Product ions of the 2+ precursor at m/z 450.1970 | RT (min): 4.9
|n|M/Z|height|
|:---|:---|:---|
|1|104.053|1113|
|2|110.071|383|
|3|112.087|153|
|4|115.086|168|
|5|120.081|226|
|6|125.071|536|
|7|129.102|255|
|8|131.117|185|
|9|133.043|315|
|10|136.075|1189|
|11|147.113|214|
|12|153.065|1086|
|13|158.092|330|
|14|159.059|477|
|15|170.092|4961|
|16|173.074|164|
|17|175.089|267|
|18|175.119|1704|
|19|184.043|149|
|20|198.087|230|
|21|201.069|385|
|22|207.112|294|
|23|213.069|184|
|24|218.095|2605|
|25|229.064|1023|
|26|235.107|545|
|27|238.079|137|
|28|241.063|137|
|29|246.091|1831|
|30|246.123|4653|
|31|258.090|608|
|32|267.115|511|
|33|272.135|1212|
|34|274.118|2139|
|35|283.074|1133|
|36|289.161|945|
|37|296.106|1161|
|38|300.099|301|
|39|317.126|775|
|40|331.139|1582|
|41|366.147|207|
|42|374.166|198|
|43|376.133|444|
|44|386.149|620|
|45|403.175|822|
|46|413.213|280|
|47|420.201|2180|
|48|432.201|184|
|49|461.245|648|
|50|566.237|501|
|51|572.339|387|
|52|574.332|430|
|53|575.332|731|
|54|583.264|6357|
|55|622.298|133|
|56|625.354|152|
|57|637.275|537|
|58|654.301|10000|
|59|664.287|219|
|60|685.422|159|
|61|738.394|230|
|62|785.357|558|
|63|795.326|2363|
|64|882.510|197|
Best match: NMAYMNR
Est. probability: 0.99
Other candidates: none
Monoisotopic mass: 898.3789 Da
Precursor mass error: +0.6 ppm
Share of listed intensity explained: 53%
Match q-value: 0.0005
Residues whose order the peaks leave open: N1-M2
Peak labels: 175.119 y1 | 289.161 y2 | 420.201 y3 | 583.264 y4 | 654.301 y5 | 246.091 b2 | 317.126 b3 | 158.092 y1-NH3 | 272.135 y2-NH3 | 403.175 y3-NH3 | 566.237 y4-NH3 | 637.275 y5-NH3 | 229.064 b2-NH3 | 300.099 b3-NH3 | 218.095 a2 | 207.112 internal AY-CO | 235.107 internal AY | 366.147 internal MAY | 104.053 imm(M) | 112.087 imm(R-NH3) | 136.075 imm(Y)

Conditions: The peptides come from proteins digested with trypsin. Analysis was carried out on Orbitrap Fusion Lumos.